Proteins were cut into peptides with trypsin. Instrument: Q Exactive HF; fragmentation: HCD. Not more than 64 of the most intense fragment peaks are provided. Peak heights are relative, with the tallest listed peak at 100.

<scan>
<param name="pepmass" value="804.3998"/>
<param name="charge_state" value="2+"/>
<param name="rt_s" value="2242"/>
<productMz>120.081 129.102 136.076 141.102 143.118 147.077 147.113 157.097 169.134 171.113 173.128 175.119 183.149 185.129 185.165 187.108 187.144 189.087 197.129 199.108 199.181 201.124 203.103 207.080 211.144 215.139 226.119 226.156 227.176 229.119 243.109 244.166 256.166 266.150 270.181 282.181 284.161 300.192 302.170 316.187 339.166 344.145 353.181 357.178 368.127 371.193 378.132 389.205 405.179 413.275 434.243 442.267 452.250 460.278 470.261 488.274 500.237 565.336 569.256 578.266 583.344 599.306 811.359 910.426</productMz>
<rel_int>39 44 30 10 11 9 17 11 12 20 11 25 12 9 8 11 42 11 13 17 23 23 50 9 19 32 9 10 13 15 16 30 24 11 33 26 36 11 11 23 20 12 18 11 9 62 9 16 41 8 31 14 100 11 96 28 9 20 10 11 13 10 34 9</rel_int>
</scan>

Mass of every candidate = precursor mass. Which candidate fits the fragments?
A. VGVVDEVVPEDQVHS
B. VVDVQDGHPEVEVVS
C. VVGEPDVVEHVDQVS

Best fit: A
Count the b and y ions that match: 7 for A, 0 for B and 1 for C.

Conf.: high, 95%
Peak identities: {"129.102": "a2", "157.097": "b2", "243.109": "y2", "256.166": "b3", "344.145": "internal-VDE", "371.193": "internal-GVVD", "442.267": "a5", "452.250": "b5-H2O", "470.261": "b5", "569.256": "internal-PEDQV", "599.306": "b6", "811.359": "y7", "910.426": "y8"}